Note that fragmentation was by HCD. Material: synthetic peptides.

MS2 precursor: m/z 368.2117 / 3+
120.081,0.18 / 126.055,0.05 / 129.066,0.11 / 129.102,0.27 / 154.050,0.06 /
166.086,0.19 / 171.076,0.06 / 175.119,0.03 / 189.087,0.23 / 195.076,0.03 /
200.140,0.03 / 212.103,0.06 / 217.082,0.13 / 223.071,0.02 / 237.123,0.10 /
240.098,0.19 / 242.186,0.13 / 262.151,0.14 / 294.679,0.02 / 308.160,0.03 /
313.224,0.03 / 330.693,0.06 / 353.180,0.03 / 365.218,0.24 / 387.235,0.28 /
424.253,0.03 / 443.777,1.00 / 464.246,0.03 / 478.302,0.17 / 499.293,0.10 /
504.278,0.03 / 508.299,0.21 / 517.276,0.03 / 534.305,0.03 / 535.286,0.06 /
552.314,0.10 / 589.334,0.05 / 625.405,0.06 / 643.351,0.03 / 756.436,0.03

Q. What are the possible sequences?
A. {"SEILRLESR": "99%"}

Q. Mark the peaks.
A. 175.119: y1 | 189.087: a2 | 217.082: b2 | 262.151: y2 | 330.693: y5(2+) | 387.235: y6(2+) | 443.777: y7(2+) | 499.293: y8-H2O(2+) | 504.278: y4 | 508.299: y8(2+) | 643.351: y5-NH3 | 756.436: y6-NH3

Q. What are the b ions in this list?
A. b2.

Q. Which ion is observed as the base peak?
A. m/z: 443.777 | Ion: y7(2+) | Description: the last 7 residues (ILRLESR), charge 2+

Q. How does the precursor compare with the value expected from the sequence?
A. Computed m/z 368.2120, giving -0.9 ppm error.